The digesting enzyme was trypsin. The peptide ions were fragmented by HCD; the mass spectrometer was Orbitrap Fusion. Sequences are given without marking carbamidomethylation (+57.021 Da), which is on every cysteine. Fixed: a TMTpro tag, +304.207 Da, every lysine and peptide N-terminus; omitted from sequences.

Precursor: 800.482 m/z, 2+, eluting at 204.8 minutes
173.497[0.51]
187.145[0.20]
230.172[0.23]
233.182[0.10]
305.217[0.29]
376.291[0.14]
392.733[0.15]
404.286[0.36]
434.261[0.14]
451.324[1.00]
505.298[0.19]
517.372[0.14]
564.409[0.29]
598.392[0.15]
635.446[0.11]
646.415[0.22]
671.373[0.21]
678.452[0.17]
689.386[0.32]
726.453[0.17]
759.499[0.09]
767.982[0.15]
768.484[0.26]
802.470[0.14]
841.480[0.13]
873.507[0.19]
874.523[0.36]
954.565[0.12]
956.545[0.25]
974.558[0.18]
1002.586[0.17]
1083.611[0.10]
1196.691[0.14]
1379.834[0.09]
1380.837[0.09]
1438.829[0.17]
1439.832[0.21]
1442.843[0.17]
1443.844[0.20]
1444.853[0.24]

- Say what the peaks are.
  451.32 y1, 874.52 b5, 404.29 b1, 305.22 cleaved tag, 646.42 b3, 726.45 y3, 1002.59 b6, 598.39 y2, 1196.69 y7, 517.37 b2, 376.29 a1, 841.48 y4, 954.57 y5, 1083.61 y6, 759.50 b4

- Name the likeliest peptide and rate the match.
  VLELDQFK, near certain, 99%

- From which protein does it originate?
  X-ray repair cross-complementing protein 6 (Xrcc6, P23475), residues 114 to 121.

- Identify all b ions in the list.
  b1, b2, b3, b4, b5 and b6.